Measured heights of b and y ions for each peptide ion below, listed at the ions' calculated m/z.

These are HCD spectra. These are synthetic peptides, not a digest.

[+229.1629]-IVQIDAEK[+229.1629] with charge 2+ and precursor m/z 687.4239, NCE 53
343.2543   100.00 b1
442.3227   30.00 b2
376.2757   18.99 y1
570.3813   12.00 b3
576.3555   7.00 y3
505.3183   4.00 y2
798.4922   4.00 b5
691.3824   2.00 y4

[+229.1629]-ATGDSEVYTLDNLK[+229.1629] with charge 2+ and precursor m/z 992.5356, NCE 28
603.4027   100.00 y3
574.3034   83.98 b4
1381.6685   50.98 b11
1410.7678   50.98 y10
889.4465   37.99 b7
376.2757   37.01 y1
1095.6248   26.00 y7
790.3781   25.00 b6
301.2073   24.00 b1
932.5614   22.00 y6
718.4297   21.00 y4
1052.5098   16.00 b8
1194.6931   16.00 y8
402.2550   15.00 b2
489.3598   15.00 y2
831.5137   12.00 y5
1153.5575   12.00 b9
1683.8639   10.00 y13
1608.7954   7.00 b13
1266.6415   6.00 b10
459.2765   5.00 b3
661.3354   5.00 b5
1323.7357   5.00 y9
1495.7114   5.00 b12

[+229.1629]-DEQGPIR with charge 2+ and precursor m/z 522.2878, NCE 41
175.1190   100.00 y1
659.3198   89.99 b4
699.3784   58.98 y6
474.2397   32.01 b2
602.2983   32.01 b3
345.1971   31.01 b1
570.3358   29.00 y5
442.2773   10.00 y4
869.4566   8.00 b6
385.2558   7.00 y3
756.3726   6.00 b5

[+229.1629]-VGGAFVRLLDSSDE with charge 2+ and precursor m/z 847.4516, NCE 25
629.3795   100.00 b10²⁺
773.9250   81.01 b13²⁺
329.2386   13.00 b1
571.8660   7.00 b9²⁺
716.4115   5.00 b12²⁺
672.8955   4.00 b11²⁺
458.7820   3.00 b7²⁺
1365.6644   3.00 y13
386.2601   2.00 b2
437.1514   2.00 y4
514.3187   2.00 b4
515.3240   2.00 b8²⁺
552.1784   2.00 y5
661.3871   2.00 b5
760.4555   2.00 b6
263.0874   1.00 y2
778.3465   1.00 y7
916.5566   1.00 b7

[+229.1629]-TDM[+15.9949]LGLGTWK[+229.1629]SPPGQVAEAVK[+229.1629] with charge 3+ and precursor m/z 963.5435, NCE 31
612.8611   100.00 y10²⁺
1224.7150   75.00 y10
832.9578   72.22 b11²⁺
376.2757   44.43 y1
789.4417   41.67 b10²⁺
446.2448   33.33 b2
1311.7469   30.57 y11
1127.6622   27.78 y9
746.4610   25.00 y5
1007.0803   25.00 y15²⁺
546.3813   19.45 y3
958.5212   19.45 b14²⁺
1092.1331   19.45 y17²⁺
1072.0847   16.66 b16²⁺
1207.6432   16.66 b19²⁺
1222.1927   16.66 y19²⁺
675.4238   13.89 y4
835.0061   13.89 y12²⁺
1022.5505   13.89 b15²⁺
1172.1246   13.89 b18²⁺
331.2179   11.11 b1
475.3441   11.11 y2
845.5294   11.11 y6
928.0457   11.11 y13²⁺
1030.6094   11.11 y8
1107.6033   11.11 b17²⁺
1257.1774   11.11 b20²⁺
1664.9082   11.11 b11
706.3643   8.33 b4
876.4698   8.33 b6
881.4841   8.33 b12²⁺
1034.5389   8.33 b8
1063.6223   8.33 y16²⁺
1148.6750   8.33 y18²⁺
1279.7063   8.33 y20²⁺
593.2802   5.55 b3
656.3771   5.55 y11²⁺
763.3857   5.55 b5
933.4913   5.55 b7
973.5880   5.55 y7
978.5696   5.55 y14²⁺
564.3347   2.78 y9²⁺

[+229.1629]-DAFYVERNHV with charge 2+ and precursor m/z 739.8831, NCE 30
345.1971   100.00 b1
681.3436   98.00 b9²⁺
1134.5691   38.99 y9
612.8141   37.01 b8²⁺
416.2343   33.01 b2
726.3660   31.01 b4
563.3027   29.00 b3
525.2892   27.00 y4
555.7927   27.00 b7²⁺
255.1452   26.00 y2
954.4770   21.00 b6
825.4344   20.00 b5
916.4636   17.00 y7
753.4002   14.00 y6
1063.5320   14.00 y8
369.1881   13.00 y3
654.3318   12.00 y5
1110.5781   6.00 b7
118.0863   2.00 y1